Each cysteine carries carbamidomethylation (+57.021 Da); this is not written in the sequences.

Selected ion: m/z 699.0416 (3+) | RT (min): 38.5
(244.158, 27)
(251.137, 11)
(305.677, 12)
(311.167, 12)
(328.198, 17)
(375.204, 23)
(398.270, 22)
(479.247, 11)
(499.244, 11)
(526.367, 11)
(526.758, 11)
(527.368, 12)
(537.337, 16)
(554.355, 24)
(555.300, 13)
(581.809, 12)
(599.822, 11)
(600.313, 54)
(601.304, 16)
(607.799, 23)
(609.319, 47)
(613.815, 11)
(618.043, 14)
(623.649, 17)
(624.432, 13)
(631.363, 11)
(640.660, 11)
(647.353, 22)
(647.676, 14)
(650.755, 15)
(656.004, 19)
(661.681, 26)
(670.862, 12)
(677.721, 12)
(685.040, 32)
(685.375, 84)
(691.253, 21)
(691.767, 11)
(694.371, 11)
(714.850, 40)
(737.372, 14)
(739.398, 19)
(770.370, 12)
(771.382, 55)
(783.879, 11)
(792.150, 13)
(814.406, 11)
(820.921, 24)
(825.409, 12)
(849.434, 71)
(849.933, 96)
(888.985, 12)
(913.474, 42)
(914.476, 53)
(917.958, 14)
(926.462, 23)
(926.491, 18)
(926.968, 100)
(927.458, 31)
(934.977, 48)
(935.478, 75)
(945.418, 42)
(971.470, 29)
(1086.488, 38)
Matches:
1) LIK(carb)GVIVDKDFSHPQMPK (0.90)
Molecular formula: C95H155N25O26S
Matched intensity: 46%
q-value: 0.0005
Order not shown by the fragments: V7-D8, F11-S12, P14-Q15, P17-K18
Peaks accounted for:
ion	m/z
y15++ M+1	849.933
y16++ M+1	935.478
y15++	849.434
y13++	771.382
y5+	600.313
y16++	934.977
y12++	714.850
y9+	1086.488
y8+	971.470
b5+	554.355
y14++	820.921
y16-NH3++	926.462
y3+	375.204
y10++	607.799
b3+	398.270
b13-H2O++	739.398
b16++	926.491
K(carb)GV internal	328.198
b5-NH3+	537.337
b16-NH3++	917.958
y6+	737.372
a5+	526.367

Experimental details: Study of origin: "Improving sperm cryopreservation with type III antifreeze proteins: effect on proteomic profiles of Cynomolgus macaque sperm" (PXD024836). Enzyme: trypsin. Instrument | timsTOF Pro.